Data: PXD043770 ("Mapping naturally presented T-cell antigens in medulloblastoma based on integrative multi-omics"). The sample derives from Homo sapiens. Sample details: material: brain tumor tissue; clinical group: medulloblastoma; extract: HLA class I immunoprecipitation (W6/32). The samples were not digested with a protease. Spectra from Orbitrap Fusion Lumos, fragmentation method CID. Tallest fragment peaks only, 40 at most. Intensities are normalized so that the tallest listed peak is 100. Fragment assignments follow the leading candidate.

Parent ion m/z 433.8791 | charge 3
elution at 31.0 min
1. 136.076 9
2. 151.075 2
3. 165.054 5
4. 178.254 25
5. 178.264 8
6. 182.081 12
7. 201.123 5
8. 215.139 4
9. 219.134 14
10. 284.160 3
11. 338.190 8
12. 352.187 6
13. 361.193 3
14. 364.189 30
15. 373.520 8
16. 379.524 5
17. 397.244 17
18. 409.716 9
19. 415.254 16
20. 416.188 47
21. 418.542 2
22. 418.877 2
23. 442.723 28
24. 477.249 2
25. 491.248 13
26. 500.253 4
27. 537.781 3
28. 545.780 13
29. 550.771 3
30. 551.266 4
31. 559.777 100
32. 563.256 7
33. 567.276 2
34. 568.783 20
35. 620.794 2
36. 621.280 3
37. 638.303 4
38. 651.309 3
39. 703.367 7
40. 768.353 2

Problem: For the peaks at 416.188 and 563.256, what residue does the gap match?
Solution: The gap comes to 147.068. The residue that fits is phenylalanine (F), residue mass 147.068.

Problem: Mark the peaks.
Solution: 182.081 -> y1; 638.303 -> y4; 442.723 -> y6(2+); 416.188 -> b4; 563.256 -> b5; 409.716 -> b7(2+); 491.248 -> b8(2+); 559.777 -> b9(2+); 621.280 -> y4-NH3; 550.771 -> b9-H2O(2+); 551.266 -> b9-NH3(2+); 136.076 -> imm Y

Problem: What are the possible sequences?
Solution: RSGDFVRYHY
Probability correct: 99%
Other possibilities: nothing close